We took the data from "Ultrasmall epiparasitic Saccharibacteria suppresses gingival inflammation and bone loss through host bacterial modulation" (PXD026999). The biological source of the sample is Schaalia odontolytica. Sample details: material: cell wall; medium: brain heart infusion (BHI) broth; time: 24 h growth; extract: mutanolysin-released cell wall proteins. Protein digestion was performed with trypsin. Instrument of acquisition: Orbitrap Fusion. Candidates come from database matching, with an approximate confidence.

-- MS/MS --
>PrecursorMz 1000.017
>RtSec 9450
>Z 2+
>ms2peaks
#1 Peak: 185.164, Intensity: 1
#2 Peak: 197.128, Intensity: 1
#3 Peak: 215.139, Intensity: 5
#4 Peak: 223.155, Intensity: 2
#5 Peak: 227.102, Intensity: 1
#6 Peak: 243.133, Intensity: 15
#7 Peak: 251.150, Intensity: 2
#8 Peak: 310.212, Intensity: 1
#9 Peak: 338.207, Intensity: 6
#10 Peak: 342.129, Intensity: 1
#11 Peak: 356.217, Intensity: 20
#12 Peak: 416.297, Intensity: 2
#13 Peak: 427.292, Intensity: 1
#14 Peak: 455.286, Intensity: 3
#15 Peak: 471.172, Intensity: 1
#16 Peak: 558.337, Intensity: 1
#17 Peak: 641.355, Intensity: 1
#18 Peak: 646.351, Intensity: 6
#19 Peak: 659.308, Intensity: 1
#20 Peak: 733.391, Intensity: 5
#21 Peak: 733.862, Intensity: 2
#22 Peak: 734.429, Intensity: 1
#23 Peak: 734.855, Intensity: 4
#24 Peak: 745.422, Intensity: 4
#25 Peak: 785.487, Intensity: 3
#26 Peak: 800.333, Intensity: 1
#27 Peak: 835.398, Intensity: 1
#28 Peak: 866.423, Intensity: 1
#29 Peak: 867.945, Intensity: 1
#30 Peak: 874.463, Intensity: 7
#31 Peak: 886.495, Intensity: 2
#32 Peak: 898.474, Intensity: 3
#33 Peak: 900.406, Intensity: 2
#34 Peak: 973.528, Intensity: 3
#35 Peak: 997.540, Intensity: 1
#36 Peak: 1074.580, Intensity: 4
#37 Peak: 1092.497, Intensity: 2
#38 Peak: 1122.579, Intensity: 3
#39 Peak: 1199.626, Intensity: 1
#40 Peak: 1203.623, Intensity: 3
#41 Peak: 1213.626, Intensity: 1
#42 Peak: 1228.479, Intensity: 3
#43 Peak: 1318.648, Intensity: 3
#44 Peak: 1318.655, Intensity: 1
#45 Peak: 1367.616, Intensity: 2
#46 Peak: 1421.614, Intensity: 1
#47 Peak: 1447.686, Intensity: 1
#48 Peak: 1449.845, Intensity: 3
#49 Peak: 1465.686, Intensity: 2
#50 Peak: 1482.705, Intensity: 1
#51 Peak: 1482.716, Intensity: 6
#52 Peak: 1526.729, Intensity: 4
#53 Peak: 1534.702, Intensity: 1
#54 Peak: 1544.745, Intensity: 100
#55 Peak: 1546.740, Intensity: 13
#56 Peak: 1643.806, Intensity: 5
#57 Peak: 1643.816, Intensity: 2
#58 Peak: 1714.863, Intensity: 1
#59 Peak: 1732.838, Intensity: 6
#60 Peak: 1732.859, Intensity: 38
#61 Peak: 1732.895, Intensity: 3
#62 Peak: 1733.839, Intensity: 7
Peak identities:
646.351 → y6
745.422 → y7
874.463 → y8
973.528 → y9
1074.580 → y10
1203.623 → y11
1318.648 → y12
1447.686 → y13
1544.745 → y14
1643.816 → y15
243.133 → b2
356.217 → b3
455.286 → b4
1526.729 → y14-H2O
338.207 → b3-H2O
215.139 → a2
427.292 → a4
197.128 → int(VP)
227.102 → int(PE)
310.212 → int(LVP)
342.129 → int(PED)
471.172 → int(PEDE)
Sequence: EILVPEDETVEVGTEIAR (near certain)
PTMs: none | Molecular formula: C86H143N21O33 | Intensity explained: 58% | Bonds covered: 11 of 17 | Specificity: one end was not made by the enzyme | Residues the ladder does not order: E1-I2, G13-R18